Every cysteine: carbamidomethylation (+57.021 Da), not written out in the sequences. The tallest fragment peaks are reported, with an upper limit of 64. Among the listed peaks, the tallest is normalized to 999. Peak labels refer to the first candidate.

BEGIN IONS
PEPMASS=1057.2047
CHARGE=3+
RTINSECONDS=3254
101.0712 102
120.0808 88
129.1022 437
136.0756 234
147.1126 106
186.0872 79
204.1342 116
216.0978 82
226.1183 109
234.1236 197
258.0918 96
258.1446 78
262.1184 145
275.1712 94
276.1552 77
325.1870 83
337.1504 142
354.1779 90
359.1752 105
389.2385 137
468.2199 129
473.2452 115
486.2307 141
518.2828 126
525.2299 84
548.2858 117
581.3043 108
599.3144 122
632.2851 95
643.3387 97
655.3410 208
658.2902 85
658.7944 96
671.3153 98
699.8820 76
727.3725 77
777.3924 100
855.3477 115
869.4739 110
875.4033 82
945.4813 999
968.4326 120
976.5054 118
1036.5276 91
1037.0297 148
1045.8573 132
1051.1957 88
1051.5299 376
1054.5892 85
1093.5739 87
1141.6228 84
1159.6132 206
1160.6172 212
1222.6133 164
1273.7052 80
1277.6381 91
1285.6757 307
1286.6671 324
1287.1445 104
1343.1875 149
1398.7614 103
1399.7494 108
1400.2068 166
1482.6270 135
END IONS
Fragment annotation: 147.11 [y1 +K], 276.16 [y2 +E], 389.24 [y3 +L], 518.28 [y4 +E], 655.34 [y5 +H], 869.47 [y7 +TI], 1054.59 [y9 +GK], 1141.62 [y10 +S], 1285.68 [y12 +GS], 643.34 [y12^2+], 1398.76 [y13 +L], 699.88 [y13^2+], 1036.53 [y19^2+], 486.23 [b4], 599.31 [b5 +L], 727.37 [b6 +Q], 129.10 [y1-H2O], 258.14 [y2-H2O], 1277.64 [y23-NH3^2+], 354.18 [b3-H2O], 468.22 [b4-H2O], 581.30 [b5-H2O], 968.43 [b8-NH3], 216.10 [a2], 1051.20 [parent-H2O^3+], 1051.53 [parent-NH3^3+], 101.07 [imm Q], 1037.03 [y19^2+ 13C]
Top candidate: ENKNLQEEISDLTEQLGSSGKTIHELEK
How sure: confident
Modified residues: none
Mass error: +4.3 ppm
Share of listed intensity explained: 41%
Backbone bonds with an ion: 14 of 27
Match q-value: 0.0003
Protein: Myosin-7 (MYH7, P12883)
Order not fixed by the main ion series: E1-N4, E7-I9, S10-Q15, G17-S18, G20-K21, T22-I23
Further peaks fit a co-eluting peptide: NFPPSQDASGDLYTTSSQLTLPATQCLAGK (3+, m/z 1056.84): 204.13 [y2], 262.12 [b2], 275.17 [y3], 548.29 [y5], 671.32 [b6], 777.39 [y7], 945.48 [y9], 1159.61 [y11]

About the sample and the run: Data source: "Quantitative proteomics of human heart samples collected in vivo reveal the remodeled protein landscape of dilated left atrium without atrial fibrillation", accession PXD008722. organism=Homo sapiens. Sample details: material: right atrium biopsy; clinical group: mitral valve regurgitation; fraction: 4. The sample was digested using trypsin. How were the spectra acquired? On Q Exactive, using HCD.